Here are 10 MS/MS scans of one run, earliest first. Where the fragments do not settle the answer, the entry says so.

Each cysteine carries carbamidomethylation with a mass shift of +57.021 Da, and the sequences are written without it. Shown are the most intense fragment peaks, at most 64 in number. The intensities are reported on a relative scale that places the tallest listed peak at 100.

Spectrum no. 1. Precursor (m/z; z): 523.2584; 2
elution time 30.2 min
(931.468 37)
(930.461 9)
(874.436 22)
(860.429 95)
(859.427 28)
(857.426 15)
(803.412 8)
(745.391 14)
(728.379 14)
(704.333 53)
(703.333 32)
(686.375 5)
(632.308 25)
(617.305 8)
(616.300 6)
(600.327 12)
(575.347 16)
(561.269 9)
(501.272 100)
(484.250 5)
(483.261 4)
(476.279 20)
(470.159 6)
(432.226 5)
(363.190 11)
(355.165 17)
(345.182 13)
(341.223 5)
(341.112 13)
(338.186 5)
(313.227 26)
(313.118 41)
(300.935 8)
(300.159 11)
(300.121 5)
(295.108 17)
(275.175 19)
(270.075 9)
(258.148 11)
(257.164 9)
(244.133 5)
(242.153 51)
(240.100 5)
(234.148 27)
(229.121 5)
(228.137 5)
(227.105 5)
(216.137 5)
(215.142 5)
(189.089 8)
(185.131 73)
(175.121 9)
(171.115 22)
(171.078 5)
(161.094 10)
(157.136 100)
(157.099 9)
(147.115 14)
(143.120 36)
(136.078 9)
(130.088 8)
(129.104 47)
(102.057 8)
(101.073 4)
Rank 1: TSEQVYYR
Probability: 90%
Bonds covered: 5 of 7
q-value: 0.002
Stretches of unproven order: T1-S2, V5-Y6
Marked peaks:
y6	857.426
y5	728.379
y4	600.327
a2	161.094
y1	175.121
Y immonium	136.078
b2	189.089
E immonium	102.057
y2	338.186
b3-H2O	300.121
b2-H2O	171.078
Q immonium	101.073
Apparently also in the isolation window: LAGVSDPEQK (2+, m/z 522.28): y1 147.115, b2 185.131, b3 242.153, y2 275.175, b4 341.223, y4 501.272, y5 616.300, y6 703.333, y8 859.427, y9 930.461

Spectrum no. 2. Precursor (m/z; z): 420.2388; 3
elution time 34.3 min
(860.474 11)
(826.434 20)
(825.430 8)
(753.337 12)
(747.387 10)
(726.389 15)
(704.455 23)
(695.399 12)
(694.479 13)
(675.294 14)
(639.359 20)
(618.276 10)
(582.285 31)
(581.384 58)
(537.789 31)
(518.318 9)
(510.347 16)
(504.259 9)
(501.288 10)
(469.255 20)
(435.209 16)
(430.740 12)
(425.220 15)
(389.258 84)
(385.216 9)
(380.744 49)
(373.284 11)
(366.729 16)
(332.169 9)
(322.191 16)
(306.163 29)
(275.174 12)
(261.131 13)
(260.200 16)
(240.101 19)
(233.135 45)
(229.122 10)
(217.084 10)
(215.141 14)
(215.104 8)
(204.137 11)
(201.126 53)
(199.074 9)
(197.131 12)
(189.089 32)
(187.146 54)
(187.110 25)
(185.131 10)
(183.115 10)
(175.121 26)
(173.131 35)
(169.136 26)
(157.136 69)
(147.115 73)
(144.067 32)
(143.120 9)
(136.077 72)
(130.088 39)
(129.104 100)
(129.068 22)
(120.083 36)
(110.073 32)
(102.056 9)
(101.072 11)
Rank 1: AIDVLKDHGYK
Probability: 98%
Bonds covered: 5 of 10
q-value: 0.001
Stretches of unproven order: A1-I2, D3-V4, K6-D7, H8-Y10
Marked peaks:
y1-H2O	129.104
y1	147.115
Y immonium	136.077
a2	157.136
y1-NH3	130.088
H immonium	110.073
y9^2+	537.789
y7^2+	430.740
y7	860.474
y6	747.387
b2	185.131
y4	504.259

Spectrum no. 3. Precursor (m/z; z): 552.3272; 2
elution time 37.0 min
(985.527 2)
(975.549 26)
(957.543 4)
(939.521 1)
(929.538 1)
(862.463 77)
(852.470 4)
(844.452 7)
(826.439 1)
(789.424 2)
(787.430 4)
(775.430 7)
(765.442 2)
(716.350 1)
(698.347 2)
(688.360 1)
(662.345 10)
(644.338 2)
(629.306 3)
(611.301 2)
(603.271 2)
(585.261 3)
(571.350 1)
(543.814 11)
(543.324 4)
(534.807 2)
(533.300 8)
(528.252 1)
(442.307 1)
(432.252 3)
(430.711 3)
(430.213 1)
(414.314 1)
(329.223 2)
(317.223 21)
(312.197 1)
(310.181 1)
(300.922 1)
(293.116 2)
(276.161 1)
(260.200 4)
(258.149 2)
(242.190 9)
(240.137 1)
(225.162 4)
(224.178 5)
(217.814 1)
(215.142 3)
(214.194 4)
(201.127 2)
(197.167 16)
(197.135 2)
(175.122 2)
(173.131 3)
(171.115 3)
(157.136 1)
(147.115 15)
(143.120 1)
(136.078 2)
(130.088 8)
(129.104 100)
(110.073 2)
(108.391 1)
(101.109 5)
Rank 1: KISIETDGLK
Probability: 99%
Bonds covered: 9 of 9
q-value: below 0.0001
Stretches of unproven order: none
Marked peaks:
y1-H2O	129.104
y8	862.463
y9	975.549
y3	317.223
y1	147.115
precursor-NH3^2+	543.814
y6	662.345
b2	242.190
y5	533.300
y1-NH3	130.088
b8	844.452
y7	775.430
a1	101.109
b2-H2O	224.178
b7	787.430
b9	957.543
precursor-H2O^2+	543.324
b2-NH3	225.162
y2	260.200
a2	214.194
y4	432.252
int(GL)	171.115
int(IS-CO)	173.131
int(IS)	201.127
b3	329.223
y6-H2O	644.338
y5-H2O^2+	258.149
int(GL-CO)	143.120
a4	414.314
a9	929.538
b4	442.307
b9-H2O	939.521
b3-NH3	312.197
b8-H2O	826.439
b5	571.350

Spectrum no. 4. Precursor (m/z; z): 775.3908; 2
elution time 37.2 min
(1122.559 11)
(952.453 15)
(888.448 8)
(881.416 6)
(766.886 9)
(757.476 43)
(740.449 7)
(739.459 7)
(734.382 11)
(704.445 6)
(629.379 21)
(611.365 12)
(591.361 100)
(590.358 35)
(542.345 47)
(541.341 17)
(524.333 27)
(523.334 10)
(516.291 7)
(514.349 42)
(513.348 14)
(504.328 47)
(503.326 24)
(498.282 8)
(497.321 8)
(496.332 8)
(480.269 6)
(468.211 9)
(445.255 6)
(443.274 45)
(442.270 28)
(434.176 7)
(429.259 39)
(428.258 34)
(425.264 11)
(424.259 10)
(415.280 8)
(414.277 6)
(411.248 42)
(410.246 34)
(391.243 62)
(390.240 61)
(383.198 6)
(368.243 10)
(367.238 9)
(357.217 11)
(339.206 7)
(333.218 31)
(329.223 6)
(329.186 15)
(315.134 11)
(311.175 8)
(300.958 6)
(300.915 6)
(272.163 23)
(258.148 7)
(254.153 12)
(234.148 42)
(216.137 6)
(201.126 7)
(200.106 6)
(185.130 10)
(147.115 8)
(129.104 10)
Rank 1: QADIGIAM[+15.9949]GSGTDVAK
Probability: 90%
Bonds covered: 7 of 15
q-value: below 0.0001
Stretches of unproven order: Q1-A2, G5-I6, G9-A15
Marked peaks:
y10	952.453
y8	734.382
b3	315.134
y12	1122.559
y1-H2O	129.104
b5-NH3	468.211
y10-CH4SO	888.448
y1	147.115
y2-NH3	201.126
y9	881.416
b2	200.106

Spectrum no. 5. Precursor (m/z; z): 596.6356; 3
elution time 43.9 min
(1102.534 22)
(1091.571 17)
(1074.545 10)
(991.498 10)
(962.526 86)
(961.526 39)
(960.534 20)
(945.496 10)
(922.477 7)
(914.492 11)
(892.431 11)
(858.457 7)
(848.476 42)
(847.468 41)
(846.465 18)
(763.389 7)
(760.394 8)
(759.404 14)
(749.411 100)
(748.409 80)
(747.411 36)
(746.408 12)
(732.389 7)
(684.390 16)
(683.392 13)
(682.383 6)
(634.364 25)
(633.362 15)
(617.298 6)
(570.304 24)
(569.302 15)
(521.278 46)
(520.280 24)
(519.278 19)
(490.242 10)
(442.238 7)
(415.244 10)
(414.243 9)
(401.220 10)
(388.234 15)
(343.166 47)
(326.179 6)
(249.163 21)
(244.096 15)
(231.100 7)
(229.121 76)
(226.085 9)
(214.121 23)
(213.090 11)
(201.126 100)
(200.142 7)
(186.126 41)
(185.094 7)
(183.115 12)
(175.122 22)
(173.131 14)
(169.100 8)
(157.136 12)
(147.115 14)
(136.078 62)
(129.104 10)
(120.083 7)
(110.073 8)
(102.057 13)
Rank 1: TNDLHVWYGQNEAIK
Probability: 60%
Marked peaks:
Y immonium	136.078
y7	759.404
y1	147.115
H immonium	110.073
y8	922.477

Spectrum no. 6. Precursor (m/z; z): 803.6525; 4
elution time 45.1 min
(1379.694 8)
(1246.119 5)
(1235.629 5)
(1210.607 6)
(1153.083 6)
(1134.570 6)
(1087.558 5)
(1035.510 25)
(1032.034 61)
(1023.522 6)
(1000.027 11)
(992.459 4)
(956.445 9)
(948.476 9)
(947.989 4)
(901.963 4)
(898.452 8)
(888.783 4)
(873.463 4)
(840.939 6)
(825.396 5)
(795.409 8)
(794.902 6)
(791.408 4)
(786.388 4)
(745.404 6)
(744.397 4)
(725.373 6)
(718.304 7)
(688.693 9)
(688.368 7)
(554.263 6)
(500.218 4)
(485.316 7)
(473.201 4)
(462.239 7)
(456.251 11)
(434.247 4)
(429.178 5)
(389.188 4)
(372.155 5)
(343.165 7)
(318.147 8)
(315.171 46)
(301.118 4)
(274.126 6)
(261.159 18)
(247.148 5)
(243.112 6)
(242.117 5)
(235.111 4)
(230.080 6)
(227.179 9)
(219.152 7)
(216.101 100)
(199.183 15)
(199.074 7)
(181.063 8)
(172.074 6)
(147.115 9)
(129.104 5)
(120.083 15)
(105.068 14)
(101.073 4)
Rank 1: SQVFSTAADNQPAVDVHVLQGERPM[+15.9949]AADNK
Probability: 90%
Bonds covered: 13 of 29
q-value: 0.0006
Stretches of unproven order: S1-Q2, S5-A7, N10-Q11, P12-A13, H17-D28
Marked peaks:
b2	216.101
y19^2+	1032.034
b3	315.171
y2	261.159
F immonium	120.083
y1	147.115
y16^2+	898.452
b4	462.239
int(VF-CO)	219.152
b2-NH3	199.074
int(DN)	230.080
y22^2+	1210.607
int(NQ)	243.112
y21^2+	1153.083
y19-NH3^2+	1023.522
y15^2+	840.939
int(AADN)	372.155
y20-NH3^2+	1087.558
int(VF)	247.148
y23^2+	1246.119
int(ADNQ)	429.178
y1-H2O	129.104
int(FS)	235.111
Q immonium	101.073
y17^2+	947.989
int(ADN)	301.118
y14^2+	791.408
a4	434.247

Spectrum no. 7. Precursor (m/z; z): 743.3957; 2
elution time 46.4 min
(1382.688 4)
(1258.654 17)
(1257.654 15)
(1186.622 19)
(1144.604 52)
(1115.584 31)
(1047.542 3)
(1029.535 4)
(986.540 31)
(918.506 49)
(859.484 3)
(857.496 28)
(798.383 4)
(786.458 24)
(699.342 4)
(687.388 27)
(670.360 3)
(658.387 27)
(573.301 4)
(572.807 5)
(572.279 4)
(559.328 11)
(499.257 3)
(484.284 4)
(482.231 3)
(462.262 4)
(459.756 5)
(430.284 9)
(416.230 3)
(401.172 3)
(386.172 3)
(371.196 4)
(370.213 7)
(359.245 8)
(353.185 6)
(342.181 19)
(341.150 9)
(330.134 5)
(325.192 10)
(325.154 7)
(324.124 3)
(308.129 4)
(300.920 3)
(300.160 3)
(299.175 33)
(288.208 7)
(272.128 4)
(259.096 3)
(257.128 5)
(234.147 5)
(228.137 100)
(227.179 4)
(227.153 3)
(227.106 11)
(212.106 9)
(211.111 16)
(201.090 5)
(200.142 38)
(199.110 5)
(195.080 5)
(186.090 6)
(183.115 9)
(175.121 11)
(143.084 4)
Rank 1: NLNPEPYPVDLSK
Probability: 98%
Bonds covered: 7 of 12
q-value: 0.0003
Stretches of unproven order: N1-L2, P6-Y7, P8-V9, D10-L11, S12-K13
Marked peaks:
b2	228.137
y10	1144.604
y8	918.506
a2	200.142
y6	658.387
b3	342.181
y11	1258.654
b2-NH3	211.111
int(PE)	227.106
int(LNP)	325.192
int(NP)	212.106
int(NPE)	341.150
b3-NH3	325.154
y10^2+	572.807
y8^2+	459.756
y2	234.147
int(PE-CO)	199.110
y9-H2O	1029.535
int(PYPVD)	572.279
y4	462.262
y9	1047.542
Apparently also in the isolation window: LNAAEEAVQEAAIR (2+, m/z 742.90): y1 175.121, y2 288.208, b3 299.175, y3 359.245, b4 370.213, y4 430.284, b5 499.257, y5 559.328, y6 687.388, b7 699.342, y7 786.458, y8 857.496, y9 986.540, y10 1115.584, y11 1186.622, y12 1257.654

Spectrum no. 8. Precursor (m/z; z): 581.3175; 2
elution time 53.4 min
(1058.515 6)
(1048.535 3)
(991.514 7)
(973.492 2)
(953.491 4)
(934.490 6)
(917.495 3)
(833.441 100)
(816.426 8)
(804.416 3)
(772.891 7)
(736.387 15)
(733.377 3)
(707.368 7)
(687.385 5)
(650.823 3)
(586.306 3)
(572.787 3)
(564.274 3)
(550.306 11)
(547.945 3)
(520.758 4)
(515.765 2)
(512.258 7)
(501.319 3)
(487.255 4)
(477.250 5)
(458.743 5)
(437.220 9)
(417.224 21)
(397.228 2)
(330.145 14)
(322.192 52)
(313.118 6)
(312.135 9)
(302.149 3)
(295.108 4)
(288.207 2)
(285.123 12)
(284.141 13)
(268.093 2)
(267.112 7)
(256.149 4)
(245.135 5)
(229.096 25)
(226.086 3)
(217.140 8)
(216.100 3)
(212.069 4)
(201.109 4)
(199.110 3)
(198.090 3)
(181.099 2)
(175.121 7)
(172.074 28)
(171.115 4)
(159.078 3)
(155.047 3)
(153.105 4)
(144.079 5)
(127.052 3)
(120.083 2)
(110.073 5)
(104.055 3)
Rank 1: MLLAMAQDLR
Probability: 90%
Bonds covered: 5 of 9
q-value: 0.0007
Stretches of unproven order: M1-L2, M5-D8
Marked peaks:
a2	217.140
y1	175.121
b2	245.135
y7	804.416
y8	917.495
M immonium	104.055
y6	733.377
y2	288.207
Apparently also in the isolation window: NGGTPWLDFR (2+, m/z 581.79): b2 172.074, b3 229.096, y2 322.192, b4 330.145, y3 437.220, y4 550.306, y5 736.387, y6 833.441, y7 934.490, y8 991.514, y9 1048.535

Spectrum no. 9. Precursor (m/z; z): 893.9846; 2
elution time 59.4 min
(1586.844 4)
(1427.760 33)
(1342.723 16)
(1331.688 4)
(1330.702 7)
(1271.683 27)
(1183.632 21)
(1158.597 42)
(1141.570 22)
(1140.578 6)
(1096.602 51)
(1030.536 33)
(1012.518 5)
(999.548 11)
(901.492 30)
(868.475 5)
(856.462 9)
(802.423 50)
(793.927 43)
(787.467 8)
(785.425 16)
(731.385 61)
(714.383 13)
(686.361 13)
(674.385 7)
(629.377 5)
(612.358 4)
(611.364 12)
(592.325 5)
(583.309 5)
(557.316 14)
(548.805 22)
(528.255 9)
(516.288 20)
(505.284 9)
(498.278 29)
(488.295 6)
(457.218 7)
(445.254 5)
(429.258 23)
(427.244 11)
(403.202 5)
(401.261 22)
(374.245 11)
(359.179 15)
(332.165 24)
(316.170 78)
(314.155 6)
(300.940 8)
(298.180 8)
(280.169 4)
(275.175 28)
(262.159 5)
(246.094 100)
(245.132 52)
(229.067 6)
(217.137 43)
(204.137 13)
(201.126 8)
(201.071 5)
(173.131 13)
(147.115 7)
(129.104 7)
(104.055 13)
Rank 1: SLPFAIQEVAPEMVAGK
Probability: 99%
Bonds covered: 14 of 16
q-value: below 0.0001
Stretches of unproven order: S1-L2, P11-E12
Marked peaks:
int(PFA)	316.170
y7	731.385
int(PF)	245.132
y8	802.423
y15^2+	793.927
int(PF-CO)	217.137
y11	1158.597
y10	1030.536
y9	901.492
b5-H2O	498.278
y3	275.175
y12	1271.683
int(LPFA)	429.258
y11-NH3	1141.570
b5	516.288
y13	1342.723
int(PFAIQ)	557.316
a2	173.131
y2	204.137
int(PFAIQE)	686.361
M immonium	104.055
b6-H2O	611.364
y4	374.245
y5	505.284
int(PEMVA)	528.255
b3	298.180
b2	201.126
int(PEMV)	457.218
y1-H2O	129.104
y1	147.115
a5	488.295
y11-H2O	1140.578
b4	445.254
y10-H2O	1012.518
b8-H2O	868.475
b6	629.377
b3-H2O	280.169
y15	1586.844
Apparently also in the isolation window: MNIPFSPPDIGIEEVK (2+, m/z 893.47): b2 246.094, b3 359.179, y6 674.385, y7 787.467, y9 999.548, y10 1096.602, y11 1183.632, y12 1330.702, y13 1427.760

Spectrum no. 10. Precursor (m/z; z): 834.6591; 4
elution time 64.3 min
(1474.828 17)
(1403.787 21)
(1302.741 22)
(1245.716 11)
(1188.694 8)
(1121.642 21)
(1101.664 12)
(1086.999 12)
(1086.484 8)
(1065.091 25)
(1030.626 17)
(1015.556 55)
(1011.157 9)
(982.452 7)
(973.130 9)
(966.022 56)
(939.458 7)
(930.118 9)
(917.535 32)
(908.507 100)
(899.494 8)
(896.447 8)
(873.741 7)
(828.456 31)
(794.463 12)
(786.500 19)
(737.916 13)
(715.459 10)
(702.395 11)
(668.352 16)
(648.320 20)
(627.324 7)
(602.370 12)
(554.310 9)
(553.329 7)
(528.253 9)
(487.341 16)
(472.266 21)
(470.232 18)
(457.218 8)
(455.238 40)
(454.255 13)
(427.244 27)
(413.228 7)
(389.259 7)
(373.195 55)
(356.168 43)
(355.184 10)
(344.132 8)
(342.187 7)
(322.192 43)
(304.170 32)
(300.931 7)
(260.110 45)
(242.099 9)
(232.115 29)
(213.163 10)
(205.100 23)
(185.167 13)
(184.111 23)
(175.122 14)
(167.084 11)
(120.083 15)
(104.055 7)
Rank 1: FGVVEGLM[+15.9949]TTIHAYTGDQMTLDGPHPGGDFR
Probability: 75%
Alternative assignments: FGVVEGLMTTIHAYTGDQM[+15.9949]TLDGPHPGGDFR (confidence 10%)
Marked peaks for the first candidate:
y2	322.192
b3	304.170
b2	205.100
y6	648.320
y9^2+	470.232
F immonium	120.083
y1	175.122
b7	702.395
y9	939.458
M immonium	104.055
y18^2+	982.452
Apparently also in the isolation window: QMLVVDPMLATGGSAIMAIDALKR (3+, m/z 834.46): b2 260.110, b3 373.195, b4 472.266, y4 487.341, y5 602.370, y6 715.459, y8 917.535, y9 1030.626, y10 1101.664, y11 1188.694, y12 1245.716, y13 1302.741, y14 1403.787, y15 1474.828

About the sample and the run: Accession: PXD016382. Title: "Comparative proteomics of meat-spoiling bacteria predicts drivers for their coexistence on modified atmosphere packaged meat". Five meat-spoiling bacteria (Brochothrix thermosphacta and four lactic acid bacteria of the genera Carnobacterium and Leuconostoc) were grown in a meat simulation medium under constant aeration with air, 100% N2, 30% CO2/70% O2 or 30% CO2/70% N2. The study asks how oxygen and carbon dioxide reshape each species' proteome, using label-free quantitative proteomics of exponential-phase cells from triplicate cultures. Sample conditions: material: bacterial cells; medium: meat simulation medium; time: exponential growth phase. Proteins were proteolysed with trypsin. Acquired on Q Exactive HF-X with HCD.